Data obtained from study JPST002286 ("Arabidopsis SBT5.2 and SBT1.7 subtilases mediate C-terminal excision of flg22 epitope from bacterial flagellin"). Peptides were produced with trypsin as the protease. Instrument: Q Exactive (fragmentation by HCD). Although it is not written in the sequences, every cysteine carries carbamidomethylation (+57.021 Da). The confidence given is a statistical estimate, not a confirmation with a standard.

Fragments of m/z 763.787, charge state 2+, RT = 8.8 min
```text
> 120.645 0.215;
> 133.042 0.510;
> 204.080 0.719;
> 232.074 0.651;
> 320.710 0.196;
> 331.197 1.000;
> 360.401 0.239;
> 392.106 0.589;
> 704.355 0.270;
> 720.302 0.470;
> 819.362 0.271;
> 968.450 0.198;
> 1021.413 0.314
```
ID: CACNSDVNCDPSK
Match confidence: 99%
Alternative assignments: none found
Formula: C56H91N19O25S3; Calculated mass: 1525.5596 Da; Explained intensity: 80%; Bonds covered: 6 of 12; Measured neutral mass: 1525.559 Da
What each peak is:
331.197: y(3)
720.302: y(6)
819.362: y(7)
1021.413: y(9)
232.074: b(2)
392.106: b(3)
133.042: a(1)
204.080: a(2)